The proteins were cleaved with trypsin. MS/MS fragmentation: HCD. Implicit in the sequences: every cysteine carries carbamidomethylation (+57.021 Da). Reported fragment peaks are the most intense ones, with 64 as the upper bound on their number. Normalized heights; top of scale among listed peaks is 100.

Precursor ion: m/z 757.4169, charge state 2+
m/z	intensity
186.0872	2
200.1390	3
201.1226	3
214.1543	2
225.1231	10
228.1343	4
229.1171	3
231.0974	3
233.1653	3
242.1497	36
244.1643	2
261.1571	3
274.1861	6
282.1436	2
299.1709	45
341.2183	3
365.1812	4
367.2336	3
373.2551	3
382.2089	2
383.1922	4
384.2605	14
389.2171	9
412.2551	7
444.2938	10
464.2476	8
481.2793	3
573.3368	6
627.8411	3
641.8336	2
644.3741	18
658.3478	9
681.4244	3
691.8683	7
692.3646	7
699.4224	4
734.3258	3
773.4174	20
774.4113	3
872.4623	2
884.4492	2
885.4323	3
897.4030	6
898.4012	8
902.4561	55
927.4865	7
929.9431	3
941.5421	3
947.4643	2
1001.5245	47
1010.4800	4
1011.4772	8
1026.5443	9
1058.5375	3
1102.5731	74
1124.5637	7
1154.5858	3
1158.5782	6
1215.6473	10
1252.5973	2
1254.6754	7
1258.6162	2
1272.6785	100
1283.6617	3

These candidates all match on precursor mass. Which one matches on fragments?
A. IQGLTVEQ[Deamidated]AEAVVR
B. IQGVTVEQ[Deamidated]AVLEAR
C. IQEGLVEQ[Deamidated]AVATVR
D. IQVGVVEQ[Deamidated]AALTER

A: IQGLTVEQ[Deamidated]AEAVVR.

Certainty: very strong, 99%
Peak labels: y2 +VR at 274.1861, y3 +V at 373.2551, y4 +A at 444.2938, y5 +E at 573.3368, y6 +A at 644.3741, y7 +Q[Deamidated] at 773.4174, y8 +E at 902.4561, y9 +V at 1001.5245, y10 +T at 1102.5731, y11 +L at 1215.6473, y12 +G at 1272.6785, b2 +IQ at 242.1497, b3 +G at 299.1709, b4 +L at 412.2551, y8-H2O at 884.4492, y8-NH3 at 885.4323, y12-H2O at 1254.6754, y12-H2O(2+) at 627.8411, y13-H2O(2+) at 691.8683, y13-NH3(2+) at 692.3646, b2-NH3 at 225.1231, b3-NH3 at 282.1436, a2 at 214.1543, a4 at 384.2605, QG internal at 186.0872, TV internal at 201.1226, VE internal at 229.1171